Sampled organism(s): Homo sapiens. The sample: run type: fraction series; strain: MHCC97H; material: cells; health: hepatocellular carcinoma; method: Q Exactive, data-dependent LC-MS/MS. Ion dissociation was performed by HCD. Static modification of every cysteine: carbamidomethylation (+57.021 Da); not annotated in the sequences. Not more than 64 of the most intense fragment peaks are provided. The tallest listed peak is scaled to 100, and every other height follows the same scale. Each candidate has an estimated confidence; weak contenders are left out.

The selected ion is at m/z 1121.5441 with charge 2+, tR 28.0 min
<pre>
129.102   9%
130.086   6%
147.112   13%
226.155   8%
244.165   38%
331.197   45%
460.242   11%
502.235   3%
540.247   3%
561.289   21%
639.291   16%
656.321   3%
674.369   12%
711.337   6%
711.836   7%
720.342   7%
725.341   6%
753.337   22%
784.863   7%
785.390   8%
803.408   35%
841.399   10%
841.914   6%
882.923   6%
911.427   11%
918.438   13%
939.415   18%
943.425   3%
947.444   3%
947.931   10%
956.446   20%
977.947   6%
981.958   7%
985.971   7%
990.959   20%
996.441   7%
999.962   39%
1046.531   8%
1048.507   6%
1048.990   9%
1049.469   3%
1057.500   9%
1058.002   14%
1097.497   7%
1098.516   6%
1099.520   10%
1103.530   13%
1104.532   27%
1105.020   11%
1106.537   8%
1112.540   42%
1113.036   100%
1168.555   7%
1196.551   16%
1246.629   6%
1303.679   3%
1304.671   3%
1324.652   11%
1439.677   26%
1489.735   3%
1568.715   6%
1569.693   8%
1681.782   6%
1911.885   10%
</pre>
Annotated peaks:
y_1-H2O 129.102
y_1-NH3 130.086
y_1 147.112
y_2-H2O 226.155
y_2 244.165
y_3 331.197
y_4 460.242
b_6 502.235
b_11-H2O++ 540.247
y_5 561.289
b_7 639.291
y_6 674.369
b_14-H2O++ 711.337
b_14-NH3++ 711.836
b_14++ 720.342
a_8 725.341
b_8 753.337
b_15++ 784.863
y_7-H2O 785.390
y_7 803.408
b_16++ 841.399
b_17-H2O++ 882.923
y_8 918.438
b_9 939.415
b_18-H2O++ 947.444
b_18-NH3++ 947.931
b_18++ 956.446
y_18-NH3++ 977.947
b_19-H2O++ 990.959
b_10 996.441
b_19++ 999.962
y_9 1046.531
b_20++ 1048.507
b_11 1097.497
prec-H2O++ 1112.540
prec-NH3++ 1113.036
a_12 1168.555
b_12 1196.551
y_11 1246.629
y_12 1303.679
b_13 1324.652
b_14 1439.677
y_13 1489.735
b_15 1568.715
b_16 1681.782
b_18 1911.885
Match: RGGSGSHNWGTVKDELTESPK (prob. 99%)
Mods: none; Molecular formula: C94H148N30O34; Calculated monoisotopic mass: 2241.0774 Da; Bond coverage: 15 of 20; Protein's organism: Homo sapiens; Precursor neutral mass: 2241.074 Da